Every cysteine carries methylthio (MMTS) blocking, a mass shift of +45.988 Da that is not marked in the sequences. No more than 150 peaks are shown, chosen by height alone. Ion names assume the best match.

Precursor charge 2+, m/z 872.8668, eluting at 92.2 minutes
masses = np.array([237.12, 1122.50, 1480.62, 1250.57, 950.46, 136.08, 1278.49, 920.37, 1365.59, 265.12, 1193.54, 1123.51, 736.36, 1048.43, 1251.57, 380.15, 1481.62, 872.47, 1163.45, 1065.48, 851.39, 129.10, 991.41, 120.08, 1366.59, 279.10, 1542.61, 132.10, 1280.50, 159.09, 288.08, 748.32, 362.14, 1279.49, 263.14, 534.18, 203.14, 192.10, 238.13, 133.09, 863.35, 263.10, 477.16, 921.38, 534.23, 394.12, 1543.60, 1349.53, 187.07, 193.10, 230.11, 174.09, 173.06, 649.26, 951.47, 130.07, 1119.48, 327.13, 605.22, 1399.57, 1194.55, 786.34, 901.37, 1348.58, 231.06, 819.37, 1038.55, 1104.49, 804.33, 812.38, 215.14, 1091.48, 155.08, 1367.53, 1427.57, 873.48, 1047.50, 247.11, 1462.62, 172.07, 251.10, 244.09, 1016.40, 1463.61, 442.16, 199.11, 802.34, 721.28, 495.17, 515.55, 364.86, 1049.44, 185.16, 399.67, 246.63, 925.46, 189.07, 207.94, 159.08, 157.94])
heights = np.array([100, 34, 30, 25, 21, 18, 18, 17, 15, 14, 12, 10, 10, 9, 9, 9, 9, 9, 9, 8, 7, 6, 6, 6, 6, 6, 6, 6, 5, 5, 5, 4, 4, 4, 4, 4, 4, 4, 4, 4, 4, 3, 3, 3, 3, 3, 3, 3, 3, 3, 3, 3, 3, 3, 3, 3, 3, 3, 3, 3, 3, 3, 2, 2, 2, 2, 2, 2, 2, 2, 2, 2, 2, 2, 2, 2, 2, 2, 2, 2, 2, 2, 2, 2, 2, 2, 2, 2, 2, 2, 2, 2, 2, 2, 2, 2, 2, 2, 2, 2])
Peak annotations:
132.10,y1 +L
203.14,y2 +A
736.36,y6
851.39,y7 +D
950.46,y8 +V
1065.48,y9 +D
1122.50,y10 +G
1193.54,y11 +A
1250.57,y12 +G
1365.59,y13 +D
1480.62,y14 +D
265.12,b2 +TY
380.15,b3 +D
495.17,b4 +D
1280.50,b12
1427.57,b13 +F
1542.61,b14 +D
1104.49,y10-H2O
247.11,b2-H2O
362.14,b3-H2O
477.16,b4-H2O
534.18,b5-H2O
605.22,b6-H2O
237.12,a2
1399.57,a13
159.08,int. DA-CO
173.06,int. DG
187.07,int. DA
231.06,int. DD
244.09,int. DGA
251.10,int. YD-CO
263.10,int. DF
279.10,int. YD
288.08,int. DDG
394.12,int. YDD
534.23,int. DRDF
120.08,imm(F)
136.08,imm(Y)
238.13,a2 isotope
951.47,y8 isotope
1123.51,y10 isotope
1194.55,y11 isotope
1251.57,y12 isotope
1366.59,y13 isotope
1481.62,y14 isotope
1543.60,b14 isotope
Proposed peptide: TYDDGAGDVDRDFDAL (confident, 99%)
Formula: C73H105N19O31 | Calculated mass: 1743.7224 Da | Share of listed intensity explained: 69% | Backbone bonds with an ion: 13 of 15 | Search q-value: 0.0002 | Taxon: Marchantia polymorpha | Observed mass: 1743.719 Da | Residues whose order the peaks leave open: T1-Y2, R11-D12

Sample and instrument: Species of origin: Marchantia polymorpha. The proteins underwent trypsin digestion. MS instrument: Orbitrap Exploris 480 | fragmentation: HCD.